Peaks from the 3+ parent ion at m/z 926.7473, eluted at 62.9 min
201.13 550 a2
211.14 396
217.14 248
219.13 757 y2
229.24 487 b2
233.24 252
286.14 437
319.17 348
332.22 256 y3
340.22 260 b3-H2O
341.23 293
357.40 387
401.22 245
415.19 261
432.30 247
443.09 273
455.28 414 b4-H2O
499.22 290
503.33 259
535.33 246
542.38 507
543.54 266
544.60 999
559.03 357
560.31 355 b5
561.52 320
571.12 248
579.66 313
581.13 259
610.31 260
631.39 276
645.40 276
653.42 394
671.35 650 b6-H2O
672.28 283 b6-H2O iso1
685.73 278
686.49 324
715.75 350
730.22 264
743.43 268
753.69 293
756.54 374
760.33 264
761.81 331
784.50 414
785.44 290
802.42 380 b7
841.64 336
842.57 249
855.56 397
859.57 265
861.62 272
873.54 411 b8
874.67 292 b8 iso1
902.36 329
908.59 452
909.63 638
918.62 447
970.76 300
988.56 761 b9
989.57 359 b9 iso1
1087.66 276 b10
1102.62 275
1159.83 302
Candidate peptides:
1) EVEDSELADVAAVSAGNNDEIGNM(+15.99)IAE, highly likely, 90%
Modified residues: oxidation on M24; Molecular formula: C112H180N30O50S; Calculated mass: 2777.2185 Da; Error: +0.6 ppm; Intensity explained: 28%; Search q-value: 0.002; Protein: Chaperonin 60 subunit beta 1, chloroplastic (CPN60B1, P21240); Residues whose order the peaks leave open: E1-V2, E3-S5, E6-L7, A11-M24, A26-E27

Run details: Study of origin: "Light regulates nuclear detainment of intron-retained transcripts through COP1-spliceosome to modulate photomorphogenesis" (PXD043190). The sample was prepared from Arabidopsis thaliana. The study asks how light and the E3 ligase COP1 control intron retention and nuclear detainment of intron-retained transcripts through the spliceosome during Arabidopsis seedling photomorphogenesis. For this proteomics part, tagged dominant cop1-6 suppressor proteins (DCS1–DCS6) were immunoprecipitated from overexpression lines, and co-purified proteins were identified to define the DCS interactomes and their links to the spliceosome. The sample: genotype: DCS4 overexpression (Flag tag); treatment: immunoprecipitation bait DCS4 (Flag tag). Digestion protease: trypsin. MS/MS on Orbitrap Fusion, fragmentation by HCD. Fragment tolerance: 0.5 m/z.